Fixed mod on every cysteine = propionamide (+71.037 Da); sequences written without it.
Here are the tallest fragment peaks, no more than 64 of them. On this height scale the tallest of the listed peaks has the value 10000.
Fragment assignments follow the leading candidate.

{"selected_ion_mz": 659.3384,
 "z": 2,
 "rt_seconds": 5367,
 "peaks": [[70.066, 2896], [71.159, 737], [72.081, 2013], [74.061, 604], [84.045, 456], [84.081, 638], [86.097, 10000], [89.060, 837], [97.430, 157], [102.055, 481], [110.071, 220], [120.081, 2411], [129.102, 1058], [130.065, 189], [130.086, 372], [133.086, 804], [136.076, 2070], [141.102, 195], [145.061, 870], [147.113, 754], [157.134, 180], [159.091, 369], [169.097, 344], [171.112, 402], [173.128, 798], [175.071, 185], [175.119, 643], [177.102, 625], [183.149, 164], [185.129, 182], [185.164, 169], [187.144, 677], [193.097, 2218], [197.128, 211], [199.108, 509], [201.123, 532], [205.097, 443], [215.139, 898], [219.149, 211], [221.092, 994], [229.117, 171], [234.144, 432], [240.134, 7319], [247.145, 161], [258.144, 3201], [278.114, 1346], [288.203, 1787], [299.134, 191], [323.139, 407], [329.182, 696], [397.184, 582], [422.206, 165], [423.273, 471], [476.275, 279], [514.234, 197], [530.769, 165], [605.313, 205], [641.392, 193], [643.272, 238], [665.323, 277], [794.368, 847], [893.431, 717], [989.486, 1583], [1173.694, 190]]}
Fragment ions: y_1 +K 147.113, y_2 +S 234.144, y_4 +EL 476.275, y_5 +E 605.313, y_8 +PTW 989.486, y_9^2+ +A 530.769, b_1 +[+43.0058]-T 145.061, b_2 +L 258.144, b_3 +A 329.182, y_1-H2O 129.102, y_1-NH3 130.086, b_2-H2O 240.134, internal AP-CO 141.102, internal LA-CO 157.134, internal AP 169.097, internal PT-CO 171.112, internal LS-CO 173.128, internal LA 185.129, internal PT 199.108, internal LS 201.123, internal PTWEE 643.272, Imm-P 70.066, Imm-T 74.061, Imm-E-H2O 84.045, Imm-K-NH3 84.081, Imm-L/I 86.097, Imm-E 102.055, Imm-W 159.091
Putative IDs:
- [+43.0058]-TLAPTWEELSK (confidence 90%)
Error: +0.8 ppm | Intensity explained: 59% | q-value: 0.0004 | From protein: Thioredoxin domain-containing protein 5 (TXNDC5, Q8NBS9) | Position in protein: 355-365 | Observed mass: 1316.662 Da

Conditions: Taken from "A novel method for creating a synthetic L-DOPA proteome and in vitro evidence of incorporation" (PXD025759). Material from Homo sapiens was analysed. Conditions of this sample: strain: SH-SY5Y; material: cell lysate tryptic digest (pooled, untreated cells); treatment: tyrosinase conversion; dose: tyrosinase:peptide 1:1. The digestion used trypsin. Instrument: Q Exactive.